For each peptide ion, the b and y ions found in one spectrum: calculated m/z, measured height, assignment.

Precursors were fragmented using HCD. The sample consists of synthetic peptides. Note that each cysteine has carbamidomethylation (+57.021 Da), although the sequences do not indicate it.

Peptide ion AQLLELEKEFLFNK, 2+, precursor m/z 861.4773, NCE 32
147.113 | 10 = y1+
200.103 | 100 = b2+
261.156 | 30 = y2+
313.187 | 63 = b3+
408.224 | 23 = y3+
426.271 | 8 = b4+
521.308 | 10 = y4+
555.314 | 9 = b5+
584.324 | 3 = y9++
601.327 | 1 = b10++
648.845 | 4 = y10++
668.377 | 15 = y5+
705.387 | 9 = y11++
761.929 | 9 = y12++
788.424 | 1 = b13++
797.419 | 16 = y6+
825.959 | 1 = y13++
925.514 | 16 = y7+
1054.557 | 26 = y8+
1167.641 | 20 = y9+
1201.646 | 7 = b10+
1296.683 | 29 = y10+
1314.730 | 5 = b11+
1409.767 | 18 = y11+
1522.852 | 12 = y12+

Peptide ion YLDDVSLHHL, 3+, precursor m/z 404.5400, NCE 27
132.102 | 7 = y1+
136.078 | 100 = Imm-Y
260.156 | 2 = y4++
269.161 | 23 = y2+
277.155 | 9 = b2+
303.672 | 6 = y5++
353.206 | 11 = y6++
392.182 | 3 = b3+
406.220 | 21 = y3+
410.719 | 8 = y7++
468.233 | 29 = y8++
507.209 | 8 = b4+
519.304 | 11 = y4+
524.775 | 17 = y9++
606.336 | 50 = y5+
705.404 | 12 = y6+
820.431 | 10 = y7+
935.458 | 9 = y8+

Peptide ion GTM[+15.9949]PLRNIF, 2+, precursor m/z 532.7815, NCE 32
159.076 | 4 = b2+
166.086 | 12 = y1+
306.112 | 4 = b3+
380.229 | 3 = y6++
393.700 | 1 = b7++
453.747 | 3 = y7++
549.314 | 6 = y4+
662.398 | 4 = y5+
672.350 | 2 = b6+
759.451 | 100 = y6+
786.393 | 8 = b7+
899.477 | 3 = b8+
906.487 | 6 = y7+

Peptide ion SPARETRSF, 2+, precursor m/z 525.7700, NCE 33
166.086 | 38 = y1+
185.092 | 31 = b2+
253.118 | 46 = y2+
256.129 | 15 = b3+
399.714 | 92 = b7++
409.219 | 15 = y3+
412.230 | 23 = b4+
433.728 | 15 = y7++
443.230 | 54 = b8++
482.254 | 23 = y8++
510.267 | 100 = y4+
541.273 | 69 = b5+
639.310 | 54 = y5+
642.321 | 15 = b6+

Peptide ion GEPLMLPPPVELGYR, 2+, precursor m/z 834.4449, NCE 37
175.119 | 3 = y1+
187.071 | 2 = b2+
284.124 | 7 = b3+
395.204 | 1 = y3+
397.208 | 5 = b4+
417.229 | 2 = y7++
465.756 | 9 = y8++
508.288 | 8 = y4+
514.282 | 3 = y9++
528.249 | 5 = b5+
637.330 | 2 = y5+
641.333 | 2 = b6+
833.452 | 11 = y7+
930.504 | 12 = y8+
1027.557 | 100 = y9+
1140.641 | 14 = y10+
1271.682 | 8 = y11+
1384.766 | 1 = y12+

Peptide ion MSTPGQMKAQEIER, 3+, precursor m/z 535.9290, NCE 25
175.119 | 1 = y1+
219.080 | 6 = b2+
320.127 | 2 = b3+
502.763 | 2 = y8++
546.288 | 1 = y4+
566.793 | 4 = y9++
595.303 | 11 = y10++
643.830 | 100 = y11++
674.347 | 1 = y5+
694.354 | 32 = y12++
737.870 | 47 = y13++
745.384 | 3 = y6+

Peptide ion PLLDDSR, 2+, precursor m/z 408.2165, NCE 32
175.119 | 13 = y1+
211.144 | 11 = b2+
262.151 | 23 = y2+
377.178 | 6 = y3+
492.205 | 4 = y4+
605.289 | 100 = y5+
718.373 | 11 = y6+